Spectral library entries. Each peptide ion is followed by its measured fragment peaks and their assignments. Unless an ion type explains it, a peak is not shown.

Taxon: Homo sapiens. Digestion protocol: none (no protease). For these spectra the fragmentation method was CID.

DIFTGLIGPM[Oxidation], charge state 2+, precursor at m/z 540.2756
```
  263.105 = 5 (y2)
  320.127 = 95 (y3)
  376.186 = 4 (b3)
  433.211 = 62 (y4)
  477.235 = 4 (b4)
  516.243 = 3 (b5-H2O)
  546.296 = 3 (y5)
  603.316 = 5 (y6)
  629.328 = 5 (b6-H2O)
  647.339 = 64 (b6)
  704.364 = 8 (y7)
  742.412 = 9 (b7-H2O)
  760.423 = 100 (b7)
  817.451 = 3 (b8)
  833.418 = 4 (y8-H2O)
  851.430 = 4 (y8)
```
Probability: 99%

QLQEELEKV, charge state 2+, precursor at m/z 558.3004
```
  246.180 = 37 (y2)
  353.181 = 33 (b3-NH3)
  375.223 = 19 (y3)
  482.220 = 17 (b4-NH3)
  488.307 = 34 (y4)
  491.248 = 28 (b8-NH3++)
  499.761 = 60 (b8++)
  610.281 = 20 (b5-H2O)
  611.264 = 33 (b5-NH3)
  617.349 = 21 (y5)
  723.366 = 33 (b6-H2O)
  724.352 = 48 (b6-NH3)
  746.394 = 41 (y6)
  852.409 = 100 (b7-H2O)
  853.398 = 89 (b7-NH3)
  870.420 = 39 (b7)
  874.449 = 46 (y7)
  981.496 = 25 (b8-NH3)
```
Probability: 99%